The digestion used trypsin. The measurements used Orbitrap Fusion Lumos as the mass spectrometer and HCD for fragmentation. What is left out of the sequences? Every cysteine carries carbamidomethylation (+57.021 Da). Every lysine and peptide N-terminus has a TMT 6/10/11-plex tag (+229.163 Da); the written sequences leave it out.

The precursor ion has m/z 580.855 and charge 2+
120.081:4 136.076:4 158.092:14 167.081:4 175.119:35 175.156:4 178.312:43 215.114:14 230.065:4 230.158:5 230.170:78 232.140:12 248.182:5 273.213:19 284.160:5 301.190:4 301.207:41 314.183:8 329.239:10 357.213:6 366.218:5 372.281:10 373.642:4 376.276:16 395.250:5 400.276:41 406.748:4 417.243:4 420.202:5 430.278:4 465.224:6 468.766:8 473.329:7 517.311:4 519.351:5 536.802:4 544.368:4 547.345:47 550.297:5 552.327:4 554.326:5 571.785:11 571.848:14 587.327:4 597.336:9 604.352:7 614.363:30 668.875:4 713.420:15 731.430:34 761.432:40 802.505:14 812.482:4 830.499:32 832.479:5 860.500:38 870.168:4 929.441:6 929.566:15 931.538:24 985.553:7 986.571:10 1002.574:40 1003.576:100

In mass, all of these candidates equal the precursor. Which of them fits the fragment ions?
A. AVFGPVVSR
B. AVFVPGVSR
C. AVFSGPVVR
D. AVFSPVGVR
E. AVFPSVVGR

E - AVFPSVVGR.

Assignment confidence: 0.99
Matched peaks: 120.081 immonium F | 158.092 y1-NH3 | 175.119 y1 | 215.114 y2-NH3 | 230.170 intact tag | 232.140 y2 | 273.213 a1 | 284.160 int. PSV | 301.207 b1 | 314.183 y3-NH3 | 372.281 a2 | 400.276 b2 | 430.278 y4 | 517.311 y5 | 519.351 a3 | 547.345 b3 | 571.848 precursor-H2O^2+ | 597.336 y6-NH3 | 614.363 y6 | 713.420 b5-H2O | 731.430 b5 | 761.432 y7 | 802.505 a6 | 812.482 b6-H2O | 830.499 b6 | 860.500 y8 | 929.566 b7